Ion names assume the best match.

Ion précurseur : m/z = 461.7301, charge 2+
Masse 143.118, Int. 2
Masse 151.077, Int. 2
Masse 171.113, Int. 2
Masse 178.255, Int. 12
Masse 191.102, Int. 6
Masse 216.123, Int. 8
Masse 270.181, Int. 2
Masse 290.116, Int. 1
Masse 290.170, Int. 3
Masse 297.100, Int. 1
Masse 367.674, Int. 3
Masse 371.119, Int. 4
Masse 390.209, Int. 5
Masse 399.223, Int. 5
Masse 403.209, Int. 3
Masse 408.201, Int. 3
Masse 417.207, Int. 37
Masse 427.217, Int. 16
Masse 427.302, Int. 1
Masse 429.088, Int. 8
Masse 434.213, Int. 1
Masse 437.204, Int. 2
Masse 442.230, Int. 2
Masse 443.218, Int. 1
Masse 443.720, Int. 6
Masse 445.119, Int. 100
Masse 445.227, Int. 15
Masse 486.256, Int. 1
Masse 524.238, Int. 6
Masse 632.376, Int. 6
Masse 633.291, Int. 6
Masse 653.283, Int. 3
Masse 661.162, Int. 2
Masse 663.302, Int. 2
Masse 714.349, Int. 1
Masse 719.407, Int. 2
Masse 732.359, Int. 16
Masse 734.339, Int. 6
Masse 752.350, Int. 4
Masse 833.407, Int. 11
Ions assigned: 191.10 is y2 +TA, 290.17 is y3 +V, 437.20 is y4 +M(ox), 524.24 is y5 +S, 653.28 is y6 +E, 752.35 is y7 +V, 171.11 is b2 +AV, 270.18 is b3 +V, 399.22 is b4 +E, 486.26 is b5 +S, 633.29 is b6 +M(ox), 732.36 is b7 +V, 833.41 is b8 +T, 734.34 is y7-H2O, 714.35 is b7-H2O, 143.12 is a2
ID: AVVESM(ox)VTA (0.98)
Modified residues: oxidation on M6; Molecular formula: C38H67N9O15S; Monoisotopic mass: 921.4477 Da; Bonds covered: 7 of 8; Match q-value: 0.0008; Source protein: Chromodomain-helicase-DNA-binding protein 4 (CHD4, Q14839); Position in protein: 235-243; Organism: Homo sapiens; Neutral mass: 921.446 Da

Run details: Taxonomy: Homo sapiens. Sample details: material: brain tumor tissue; clinical group: medulloblastoma; extract: HLA class I immunoprecipitation (W6/32). No digest: the peptides were measured without adding a protease. Instrument and fragmentation method: Orbitrap Fusion Lumos, CID.